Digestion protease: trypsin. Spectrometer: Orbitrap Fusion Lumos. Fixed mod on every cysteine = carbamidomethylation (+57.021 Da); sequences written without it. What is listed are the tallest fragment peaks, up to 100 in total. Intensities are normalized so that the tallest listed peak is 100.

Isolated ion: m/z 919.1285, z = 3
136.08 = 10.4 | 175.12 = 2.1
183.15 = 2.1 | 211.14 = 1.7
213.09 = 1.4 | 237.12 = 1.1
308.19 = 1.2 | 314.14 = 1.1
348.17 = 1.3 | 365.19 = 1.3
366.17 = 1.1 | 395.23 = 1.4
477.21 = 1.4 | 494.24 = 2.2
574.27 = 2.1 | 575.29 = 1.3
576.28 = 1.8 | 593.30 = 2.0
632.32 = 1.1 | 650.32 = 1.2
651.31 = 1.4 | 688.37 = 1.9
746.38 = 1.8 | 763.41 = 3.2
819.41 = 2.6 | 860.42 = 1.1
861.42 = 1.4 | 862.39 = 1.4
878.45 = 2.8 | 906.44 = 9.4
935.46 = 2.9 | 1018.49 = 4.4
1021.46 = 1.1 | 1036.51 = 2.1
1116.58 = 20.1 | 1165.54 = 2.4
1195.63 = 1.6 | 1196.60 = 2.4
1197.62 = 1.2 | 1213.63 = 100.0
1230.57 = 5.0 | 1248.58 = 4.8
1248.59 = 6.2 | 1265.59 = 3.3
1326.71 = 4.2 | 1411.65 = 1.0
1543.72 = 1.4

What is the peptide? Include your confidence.
1) QVHEVGLDGTETYLPPLSMSQNLAR, 99%

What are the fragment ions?
136.08: Imm-Y | 175.12: y1+ | 183.15: int(LP-CO) | 211.14: int(LP) | 308.19: int(LPP) | 348.17: b3-NH3+ | 365.19: b3+ | 366.17: int(VHE) | 395.23: int(PPLS) | 477.21: b4-NH3+ | 494.24: b4+ | 574.27: b11-H2O++ | 575.29: b5-H2O+ | 576.28: b5-NH3+ | 593.30: b5+ | 632.32: b6-H2O+ | 650.32: b6+ | 688.37: y6+ | 746.38: b7-NH3+ | 763.41: b7+ | 819.41: y7+ | 860.42: b8-H2O+ | 861.42: b8-NH3+ | 878.45: b8+ | 906.44: y8+ | 935.46: b9+ | 1018.49: b10-H2O+ | 1036.51: b10+ | 1116.58: y10+ | 1165.54: b11+ | 1195.63: y11-H2O+ | 1196.60: y11-NH3+ | 1213.63: y11+ | 1248.59: b12-H2O+ | 1326.71: y12+ | 1411.65: b13-H2O+